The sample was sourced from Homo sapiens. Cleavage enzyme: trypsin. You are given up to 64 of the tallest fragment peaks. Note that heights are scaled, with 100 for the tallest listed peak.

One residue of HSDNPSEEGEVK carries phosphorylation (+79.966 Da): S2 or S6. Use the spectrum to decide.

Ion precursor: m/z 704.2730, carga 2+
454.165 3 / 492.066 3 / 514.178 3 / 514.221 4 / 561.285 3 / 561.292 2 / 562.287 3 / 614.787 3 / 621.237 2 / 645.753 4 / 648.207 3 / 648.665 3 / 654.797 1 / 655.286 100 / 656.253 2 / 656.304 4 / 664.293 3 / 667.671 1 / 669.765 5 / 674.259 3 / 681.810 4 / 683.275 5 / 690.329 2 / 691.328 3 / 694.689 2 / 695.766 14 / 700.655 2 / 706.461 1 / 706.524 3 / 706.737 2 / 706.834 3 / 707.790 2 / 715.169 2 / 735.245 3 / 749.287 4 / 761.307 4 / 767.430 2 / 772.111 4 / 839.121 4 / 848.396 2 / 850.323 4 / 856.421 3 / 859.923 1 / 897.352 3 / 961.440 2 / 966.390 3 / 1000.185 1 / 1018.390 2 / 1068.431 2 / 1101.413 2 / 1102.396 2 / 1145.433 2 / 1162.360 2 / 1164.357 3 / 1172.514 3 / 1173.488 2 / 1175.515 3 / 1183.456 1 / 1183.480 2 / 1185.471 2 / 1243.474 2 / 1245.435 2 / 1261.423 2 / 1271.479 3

Modification site S6, peptide HSDNPS[+79.9663]EEGEVK. S6, not S2, is consistent with b4 at 454.165, y9 at 1068.431 and y10 at 1183.456.

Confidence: near certain, 98%
Labelled peaks: p-H3PO4(2+) (655.286); p-NH3(2+) (695.766); b7-H3PO4 (749.287); b4 (454.165); y11-H3PO4 (1172.514); y5 (561.285); y9 (1068.431); b10 (1162.360); b11 (1261.423); y6 (690.329); y10 (1183.456)